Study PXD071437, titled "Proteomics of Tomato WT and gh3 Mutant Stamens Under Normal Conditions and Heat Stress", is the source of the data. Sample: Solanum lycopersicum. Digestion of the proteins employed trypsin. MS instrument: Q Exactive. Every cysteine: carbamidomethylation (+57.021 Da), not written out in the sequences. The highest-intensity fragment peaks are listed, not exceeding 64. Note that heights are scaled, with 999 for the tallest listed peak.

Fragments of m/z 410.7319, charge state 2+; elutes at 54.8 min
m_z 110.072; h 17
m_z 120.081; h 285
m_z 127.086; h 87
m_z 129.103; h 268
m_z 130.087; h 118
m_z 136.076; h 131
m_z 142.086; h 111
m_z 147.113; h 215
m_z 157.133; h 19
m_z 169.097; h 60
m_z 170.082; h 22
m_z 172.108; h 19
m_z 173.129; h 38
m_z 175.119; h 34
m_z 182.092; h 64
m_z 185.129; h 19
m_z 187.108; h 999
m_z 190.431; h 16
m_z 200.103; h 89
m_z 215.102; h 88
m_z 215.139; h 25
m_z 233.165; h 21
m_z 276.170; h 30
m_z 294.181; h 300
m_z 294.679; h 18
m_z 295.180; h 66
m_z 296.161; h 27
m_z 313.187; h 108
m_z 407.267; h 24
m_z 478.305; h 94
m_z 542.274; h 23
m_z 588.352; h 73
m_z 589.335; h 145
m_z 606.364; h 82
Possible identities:
1) DVQAIFK: confident
Modified residues: none
Precursor error: +0.2 ppm
Bonds covered: 5 of 6
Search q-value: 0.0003
Protein match: RNA helicase (A0A3Q7GZ89)
Neutral mass: 819.449 Da
Annotated peaks:
immonium F 120.08
y1-H2O+ 129.10
y1-NH3+ 130.09
y1+ 147.11
int AI-CO 157.13
int QA-CO 172.11
int AI 185.13
a2+ 187.11
int QA 200.10
b2+ 215.10
y2-H2O+ 276.17
y2+ 294.18
int QAI 313.19
y3+ 407.27
y4+ 478.31
y5-NH3+ 589.34
y5+ 606.36